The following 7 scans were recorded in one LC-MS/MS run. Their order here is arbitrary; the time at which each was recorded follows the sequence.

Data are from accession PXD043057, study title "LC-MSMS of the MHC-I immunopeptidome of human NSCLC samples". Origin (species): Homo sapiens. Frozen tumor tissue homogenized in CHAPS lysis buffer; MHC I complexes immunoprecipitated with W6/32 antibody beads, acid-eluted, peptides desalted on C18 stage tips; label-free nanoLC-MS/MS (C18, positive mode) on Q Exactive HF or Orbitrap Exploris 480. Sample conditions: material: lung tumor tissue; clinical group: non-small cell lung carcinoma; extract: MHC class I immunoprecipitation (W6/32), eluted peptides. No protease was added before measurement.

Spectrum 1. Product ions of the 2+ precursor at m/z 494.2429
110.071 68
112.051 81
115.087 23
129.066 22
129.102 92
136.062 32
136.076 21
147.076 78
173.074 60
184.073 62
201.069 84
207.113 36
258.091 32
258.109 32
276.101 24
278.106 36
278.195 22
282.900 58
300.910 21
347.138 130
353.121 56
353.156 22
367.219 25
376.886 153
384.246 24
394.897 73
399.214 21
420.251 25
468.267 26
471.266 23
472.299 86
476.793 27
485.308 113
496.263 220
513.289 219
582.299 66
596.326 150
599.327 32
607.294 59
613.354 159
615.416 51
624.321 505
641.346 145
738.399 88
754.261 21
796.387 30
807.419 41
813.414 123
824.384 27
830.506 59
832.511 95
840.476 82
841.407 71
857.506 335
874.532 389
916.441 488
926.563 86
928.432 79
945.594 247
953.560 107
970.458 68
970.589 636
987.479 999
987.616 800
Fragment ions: 147.076 is y2, 347.138 is y4, 384.246 is b3, 513.289 is b4, 641.346 is b5, 738.399 is b6, 841.407 is b7, 129.066 is y2-H2O, 367.219 is b3-NH3, 496.263 is b4-NH3, 624.321 is b5-NH3, 824.384 is b7-NH3, 613.354 is a5, 813.414 is a7, 987.479 is p
Match: RRAEQPCGA (secure)
RT (min): 13.5

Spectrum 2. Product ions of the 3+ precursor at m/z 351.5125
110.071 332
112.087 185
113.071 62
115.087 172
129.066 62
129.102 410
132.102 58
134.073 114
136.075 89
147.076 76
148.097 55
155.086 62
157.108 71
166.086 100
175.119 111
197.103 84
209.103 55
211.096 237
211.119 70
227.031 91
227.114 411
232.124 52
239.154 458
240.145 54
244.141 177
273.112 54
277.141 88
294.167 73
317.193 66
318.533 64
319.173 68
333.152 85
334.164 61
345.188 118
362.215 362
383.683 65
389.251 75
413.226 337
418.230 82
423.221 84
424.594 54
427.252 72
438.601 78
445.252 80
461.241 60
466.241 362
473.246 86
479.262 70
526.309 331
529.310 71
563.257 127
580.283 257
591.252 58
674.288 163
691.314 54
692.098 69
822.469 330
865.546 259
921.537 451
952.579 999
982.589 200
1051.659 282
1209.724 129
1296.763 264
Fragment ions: 166.086 is y1, 466.241 is y4, 580.283 is y5, 244.141 is b2, 345.188 is b3, 473.246 is b4, 563.257 is y5-NH3, 691.314 is y6-NH3, 227.114 is b2-NH3, 317.193 is a3, 445.252 is a4, 112.087 is R-NH3 immonium
Match: SRTQNGRSF (secure)
RT (min): 16.3

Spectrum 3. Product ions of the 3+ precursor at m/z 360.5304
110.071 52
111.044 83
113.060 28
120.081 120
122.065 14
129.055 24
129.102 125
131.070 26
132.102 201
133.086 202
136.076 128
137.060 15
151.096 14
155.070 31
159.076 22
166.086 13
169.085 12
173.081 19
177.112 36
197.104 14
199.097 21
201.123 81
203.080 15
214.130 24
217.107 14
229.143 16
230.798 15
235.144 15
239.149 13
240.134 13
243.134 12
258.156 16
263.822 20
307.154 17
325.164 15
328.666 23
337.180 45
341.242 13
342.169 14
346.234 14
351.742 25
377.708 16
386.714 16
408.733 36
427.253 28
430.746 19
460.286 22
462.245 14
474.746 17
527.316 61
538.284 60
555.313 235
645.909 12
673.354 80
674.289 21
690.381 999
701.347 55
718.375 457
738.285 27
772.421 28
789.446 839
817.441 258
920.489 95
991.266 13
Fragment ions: 132.102 is y1, 214.130 is b2, 427.253 is b4, 555.313 is b5, 718.375 is b6, 817.441 is b7, 474.746 is b8++, 197.104 is b2-NH3, 538.284 is b5-NH3, 701.347 is b6-NH3, 527.316 is a5, 690.381 is a6, 789.446 is a7, 136.076 is Y immonium
Match: GRRGQYVML (secure)
RT (min): 43.3

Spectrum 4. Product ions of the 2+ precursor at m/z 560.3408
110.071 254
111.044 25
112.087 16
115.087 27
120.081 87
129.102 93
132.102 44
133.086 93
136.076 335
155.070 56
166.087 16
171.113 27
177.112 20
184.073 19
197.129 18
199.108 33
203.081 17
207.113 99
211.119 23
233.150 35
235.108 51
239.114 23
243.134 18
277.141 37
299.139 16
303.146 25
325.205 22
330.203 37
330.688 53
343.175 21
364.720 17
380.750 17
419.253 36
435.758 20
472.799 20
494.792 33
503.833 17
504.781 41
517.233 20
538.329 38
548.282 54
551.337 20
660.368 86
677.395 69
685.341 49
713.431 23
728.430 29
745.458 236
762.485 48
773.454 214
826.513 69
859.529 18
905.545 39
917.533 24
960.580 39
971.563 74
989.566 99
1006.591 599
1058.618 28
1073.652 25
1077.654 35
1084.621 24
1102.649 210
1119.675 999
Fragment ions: 132.102 is y1, 233.150 is y2, 330.203 is y3, 713.431 is y6, 826.513 is y7, 677.395 is b5, 494.792 is b8++, 277.141 is b2-NH3, 660.368 is b5-NH3, 330.688 is b5-NH3++, 773.454 is b6-NH3, 435.758 is b7-NH3++, 551.337 is p-H2O++, 1119.675 is p, 110.071 is H immonium, 112.087 is R-NH3 immonium
Match: HRLRNLPTI (secure)
RT (min): 38.5

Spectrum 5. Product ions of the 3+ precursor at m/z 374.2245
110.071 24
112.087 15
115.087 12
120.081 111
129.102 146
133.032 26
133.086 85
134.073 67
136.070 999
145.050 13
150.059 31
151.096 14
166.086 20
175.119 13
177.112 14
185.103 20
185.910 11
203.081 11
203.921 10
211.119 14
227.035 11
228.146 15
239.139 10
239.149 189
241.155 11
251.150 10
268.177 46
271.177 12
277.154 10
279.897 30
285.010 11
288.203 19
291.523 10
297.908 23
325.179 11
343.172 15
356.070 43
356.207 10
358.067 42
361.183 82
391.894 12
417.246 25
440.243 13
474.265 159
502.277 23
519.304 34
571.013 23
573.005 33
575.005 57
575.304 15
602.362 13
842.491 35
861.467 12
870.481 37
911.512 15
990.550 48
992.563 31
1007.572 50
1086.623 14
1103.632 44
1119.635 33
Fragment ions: 288.203 is y2, 417.246 is y3, 474.265 is y4, 602.362 is y5, 992.563 is y8, 519.304 is b4, 271.177 is y2-NH3, 268.177 is b2-NH3, 502.277 is b4-NH3, 251.150 is b4-H2O++, 112.087 is R-NH3 immonium, 120.081 is F immonium
Match: KRFSKGERL (secure)
RT (min): 16.0

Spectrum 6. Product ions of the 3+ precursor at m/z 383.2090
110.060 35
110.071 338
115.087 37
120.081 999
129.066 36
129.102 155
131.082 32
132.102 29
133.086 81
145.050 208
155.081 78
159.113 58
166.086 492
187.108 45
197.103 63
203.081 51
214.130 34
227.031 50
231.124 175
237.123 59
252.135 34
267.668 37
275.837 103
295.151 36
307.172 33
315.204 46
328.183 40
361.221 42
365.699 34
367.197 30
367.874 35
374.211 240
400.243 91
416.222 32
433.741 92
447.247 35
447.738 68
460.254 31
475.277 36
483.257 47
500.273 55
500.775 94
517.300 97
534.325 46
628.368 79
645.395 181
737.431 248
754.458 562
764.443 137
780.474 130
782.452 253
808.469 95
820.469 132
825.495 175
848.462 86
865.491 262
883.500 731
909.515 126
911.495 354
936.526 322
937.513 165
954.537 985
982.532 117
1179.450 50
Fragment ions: 166.086 is y1, 237.123 is y2, 214.130 is b2, 517.300 is b4, 645.395 is b5, 782.452 is b6, 911.495 is b7, 982.532 is b8, 197.103 is b2-NH3, 500.273 is b4-NH3, 628.368 is b5-NH3, 764.443 is b6-H2O, 447.247 is b7-H2O++, 447.738 is b7-NH3++, 483.257 is b8-NH3++, 754.458 is a6, 883.500 is a7, 954.537 is a8, 110.071 is H immonium, 120.081 is F immonium
Match: GRFRKHEAF (secure)
RT (min): 19.3

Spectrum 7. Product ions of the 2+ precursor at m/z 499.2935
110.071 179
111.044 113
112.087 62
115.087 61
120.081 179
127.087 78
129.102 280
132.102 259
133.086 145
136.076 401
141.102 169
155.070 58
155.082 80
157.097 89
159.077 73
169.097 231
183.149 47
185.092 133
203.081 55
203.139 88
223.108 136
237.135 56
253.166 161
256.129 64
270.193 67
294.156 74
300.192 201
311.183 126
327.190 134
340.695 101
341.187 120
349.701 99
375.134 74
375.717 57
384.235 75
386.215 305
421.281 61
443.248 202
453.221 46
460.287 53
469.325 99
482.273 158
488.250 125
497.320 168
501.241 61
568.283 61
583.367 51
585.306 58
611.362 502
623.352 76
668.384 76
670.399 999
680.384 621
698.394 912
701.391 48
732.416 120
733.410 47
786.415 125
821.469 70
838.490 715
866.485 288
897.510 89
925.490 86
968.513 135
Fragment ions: 132.102 is y1, 203.139 is y2, 300.192 is y3, 270.193 is b2, 384.235 is b3, 497.320 is b4, 611.362 is b5, 698.394 is b6, 349.701 is b6++, 866.485 is b8, 253.166 is b2-NH3, 680.384 is b6-H2O, 340.695 is b6-H2O++, 341.187 is b6-NH3++, 469.325 is a4, 583.367 is a5, 670.399 is a6, 838.490 is a8, 256.129 is int SPA, 112.087 is R-NH3 immonium
Match: IRNLNSPAL (secure)
RT (min): 39.0